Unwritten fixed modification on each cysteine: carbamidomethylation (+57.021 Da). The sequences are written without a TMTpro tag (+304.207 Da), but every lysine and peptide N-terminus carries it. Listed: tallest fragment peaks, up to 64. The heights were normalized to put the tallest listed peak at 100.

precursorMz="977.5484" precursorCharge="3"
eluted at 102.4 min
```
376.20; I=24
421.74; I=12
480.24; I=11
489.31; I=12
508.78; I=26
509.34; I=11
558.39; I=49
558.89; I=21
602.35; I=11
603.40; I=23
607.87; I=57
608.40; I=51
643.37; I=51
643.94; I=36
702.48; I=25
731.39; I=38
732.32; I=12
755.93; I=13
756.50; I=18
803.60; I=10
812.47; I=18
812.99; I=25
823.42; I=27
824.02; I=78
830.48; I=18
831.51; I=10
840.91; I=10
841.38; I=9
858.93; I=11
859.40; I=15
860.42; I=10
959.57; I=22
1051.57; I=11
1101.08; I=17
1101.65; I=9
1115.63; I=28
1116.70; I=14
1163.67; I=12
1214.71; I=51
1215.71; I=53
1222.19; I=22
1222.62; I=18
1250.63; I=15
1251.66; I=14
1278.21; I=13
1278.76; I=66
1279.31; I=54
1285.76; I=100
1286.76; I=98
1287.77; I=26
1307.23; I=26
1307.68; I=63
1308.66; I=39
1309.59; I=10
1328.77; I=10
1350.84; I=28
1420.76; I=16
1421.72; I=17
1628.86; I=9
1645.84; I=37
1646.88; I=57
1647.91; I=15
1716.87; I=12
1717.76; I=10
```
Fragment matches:
* 376.20 = y_4
* 489.31 = y_5
* 602.35 = y_6
* 731.39 = y_7
* 830.48 = y_8
* 1163.67 = y_11
* 1250.63 = y_12
* 1307.68 = y_13
* 1420.76 = y_14
* 1645.84 = y_17
* 823.42 = y_17++
* 1716.87 = y_18
* 859.40 = y_18++
* 603.40 = b_3
* 702.48 = b_4
* 959.57 = b_7
* 508.78 = b_8++
* 1115.63 = b_9
* 558.39 = b_9++
* 1214.71 = b_10
* 607.87 = b_10++
* 1285.76 = b_11
* 643.37 = b_11++
* 755.93 = b_14++
* 812.99 = b_15++
* 840.91 = b_16++
* 1051.57 = b_20++
* 1101.08 = b_21++
* 1278.21 = b_24++
* 1307.23 = b_25++
* 803.60 = b_15-H2O++ or b_5
* 732.32 = y_7 isotope
* 831.51 = y_8 isotope
* 1116.70 = b_9 isotope
* 1251.66 = y_12 isotope
* 1286.76 = b_11 isotope
* 1308.66 = y_13 isotope
* 1717.76 = y_18 isotope
Proposed peptide: QVAVTGVGVVAPGAIGSDAFVELLGSGR
Reliability: 0.99
Also possible: none close
Mods: only the fixed ones
Formula: C124[13C]7H217N33[15N]2O40
Calculated monoisotopic mass: 2929.6198 Da
Precursor mass error: +1.2 ppm
Explained intensity: 61%
Protein match: Polyketide beta-ketoacyl synthase (KY5_6669c, A0A291QJI6)
Species: Streptomyces formicae
Precursor neutral mass: 2929.623 Da
Order not shown by the fragments: Q1-A3, T5-V7, P12-A14, D18-F20, S26-R28

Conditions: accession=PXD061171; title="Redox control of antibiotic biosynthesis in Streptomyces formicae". Organism of origin: Streptomyces formicae. The proteins had been digested by trypsin. Run on Orbitrap Eclipse, fragmented with CID. MS2 resolution: low (0.5 m/z tolerance).